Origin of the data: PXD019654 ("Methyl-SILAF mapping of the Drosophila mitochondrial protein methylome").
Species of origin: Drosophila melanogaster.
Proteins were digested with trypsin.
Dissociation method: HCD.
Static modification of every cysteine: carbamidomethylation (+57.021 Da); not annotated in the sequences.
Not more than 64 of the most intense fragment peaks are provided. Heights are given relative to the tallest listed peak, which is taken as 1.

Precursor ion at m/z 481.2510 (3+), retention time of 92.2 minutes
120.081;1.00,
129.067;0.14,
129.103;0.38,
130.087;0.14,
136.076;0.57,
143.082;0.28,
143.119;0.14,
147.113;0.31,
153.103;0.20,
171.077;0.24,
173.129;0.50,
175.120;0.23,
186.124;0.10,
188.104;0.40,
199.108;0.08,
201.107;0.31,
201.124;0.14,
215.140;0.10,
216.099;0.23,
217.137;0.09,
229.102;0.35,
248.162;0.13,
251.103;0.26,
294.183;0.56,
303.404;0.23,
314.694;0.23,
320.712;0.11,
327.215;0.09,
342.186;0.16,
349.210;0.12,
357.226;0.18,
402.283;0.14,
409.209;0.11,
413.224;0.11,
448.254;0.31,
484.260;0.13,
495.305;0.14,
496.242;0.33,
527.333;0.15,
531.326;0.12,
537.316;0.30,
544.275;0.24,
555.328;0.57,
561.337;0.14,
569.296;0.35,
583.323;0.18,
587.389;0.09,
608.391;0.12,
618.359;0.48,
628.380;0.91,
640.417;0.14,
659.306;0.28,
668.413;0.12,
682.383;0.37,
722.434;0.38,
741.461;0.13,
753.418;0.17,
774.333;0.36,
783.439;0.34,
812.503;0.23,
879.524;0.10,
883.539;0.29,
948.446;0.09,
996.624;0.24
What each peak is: 120.08 immonium F | 136.08 immonium Y | 555.33 b5 | 294.18 y2 | 173.13 a2 | 129.10 y1-H2O | 774.33 y6 | 783.44 b7 | 496.24 y4 | 147.11 y1 | 537.32 b5-H2O | 659.31 y5 | 357.23 b3 | 527.33 a5 | 130.09 y1-NH3 | 640.42 a6 | 201.12 b2 | 668.41 b6 | 409.21 y3
Possible identities:
- SLRPTLDYSDFK (99%)
Calculated mass: 1440.7249 Da | Mass error: +4.3 ppm | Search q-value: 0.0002 | Protein match: Trifunctional enzyme subunit alpha, mitochondrial (Mtpalpha, Q9V397) | Location: 440-451 | Protein's organism: Drosophila melanogaster | Neutral mass: 1440.731 Da | Termini: one end was not made by the enzyme